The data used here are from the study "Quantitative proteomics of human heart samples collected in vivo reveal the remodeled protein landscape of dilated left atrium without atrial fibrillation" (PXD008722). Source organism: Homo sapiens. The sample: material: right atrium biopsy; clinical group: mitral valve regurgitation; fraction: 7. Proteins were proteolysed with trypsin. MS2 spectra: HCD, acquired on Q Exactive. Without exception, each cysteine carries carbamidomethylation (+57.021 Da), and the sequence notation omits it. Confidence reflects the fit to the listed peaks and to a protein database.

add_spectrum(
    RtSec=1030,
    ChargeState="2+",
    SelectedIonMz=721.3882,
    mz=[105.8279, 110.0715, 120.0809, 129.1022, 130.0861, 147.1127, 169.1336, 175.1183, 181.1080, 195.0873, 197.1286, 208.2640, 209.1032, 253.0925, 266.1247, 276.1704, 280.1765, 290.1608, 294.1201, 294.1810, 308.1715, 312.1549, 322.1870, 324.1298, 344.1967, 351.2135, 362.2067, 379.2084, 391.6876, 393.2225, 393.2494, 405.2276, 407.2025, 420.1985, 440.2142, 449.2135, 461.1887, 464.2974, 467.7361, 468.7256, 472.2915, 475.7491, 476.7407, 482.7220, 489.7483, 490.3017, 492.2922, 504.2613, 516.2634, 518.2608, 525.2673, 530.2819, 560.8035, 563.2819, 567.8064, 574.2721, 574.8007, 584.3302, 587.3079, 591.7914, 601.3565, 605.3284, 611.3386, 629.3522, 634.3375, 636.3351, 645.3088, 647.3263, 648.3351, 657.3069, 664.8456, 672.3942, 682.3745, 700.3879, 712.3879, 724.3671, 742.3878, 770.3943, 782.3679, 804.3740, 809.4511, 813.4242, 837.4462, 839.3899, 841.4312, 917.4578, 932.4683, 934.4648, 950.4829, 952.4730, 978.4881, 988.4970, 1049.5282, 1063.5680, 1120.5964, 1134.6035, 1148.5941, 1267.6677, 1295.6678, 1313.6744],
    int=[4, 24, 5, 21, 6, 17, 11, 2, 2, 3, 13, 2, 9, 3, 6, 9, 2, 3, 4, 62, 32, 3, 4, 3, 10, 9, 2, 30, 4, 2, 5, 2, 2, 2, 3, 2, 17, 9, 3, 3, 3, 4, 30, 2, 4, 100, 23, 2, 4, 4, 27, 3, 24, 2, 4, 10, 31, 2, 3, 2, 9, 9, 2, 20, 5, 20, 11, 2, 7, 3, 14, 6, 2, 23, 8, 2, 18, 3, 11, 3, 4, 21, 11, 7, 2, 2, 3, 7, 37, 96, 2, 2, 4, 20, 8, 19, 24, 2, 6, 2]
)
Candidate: IGHALHAHDPVFK
Confidence in the match: 0.99
Competing matches: nothing close
Modified residues: none; Precursor neutral mass: 1440.762 Da; Order not shown by the fragments: none
Ion assignments: {"immonium H": 110.0715, "immonium F": 120.0809, "y1-H2O": 129.1022, "y1-NH3": 130.0861, "y1": 147.1127, "int PV-CO": 169.1336, "int HA-CO": 181.1080, "int GH": 195.0873, "int PV": 197.1286, "int HA": 209.1032, "int HD": 253.0925, "int GHA": 266.1247, "y2-H2O": 276.1704, "a3": 280.1765, "b3-H2O": 290.1608, "y2": 294.1810, "b3": 308.1715, "int DPV": 312.1549, "int HAL": 322.1870, "int AHD": 324.1298, "int PVF": 344.1967, "a4": 351.2135, "b4": 379.2084, "int ALHA": 393.2225, "y3": 393.2494, "int HDPV": 449.2135, "int HAHD": 461.1887, "a5": 464.2974, "b9-H2O++": 467.7361, "y4-H2O": 472.2915, "y8++": 475.7491, "b9++": 476.7407, "y4": 490.3017, "b5": 492.2922, "b10-H2O++": 516.2634, "b10++": 525.2673, "y10++": 567.8064, "b11++": 574.8007, "a6": 601.3565, "y5": 605.3284, "b6-H2O": 611.3386, "b6": 629.3522, "y11++": 636.3351, "b12++": 648.3351, "y12++": 664.8456, "a7": 672.3942, "b7-H2O": 682.3745, "b7": 700.3879, "parent-H2O++": 712.3879, "y6": 742.3878, "a8": 809.4511, "y7": 813.4242, "b8": 837.4462, "y8-H2O": 932.4683, "b9-H2O": 934.4648, "y8": 950.4829, "b9": 952.4730, "b10": 1049.5282, "y9": 1063.5680, "a11": 1120.5964, "y10": 1134.6035, "b11": 1148.5941, "a12": 1267.6677, "b12": 1295.6678}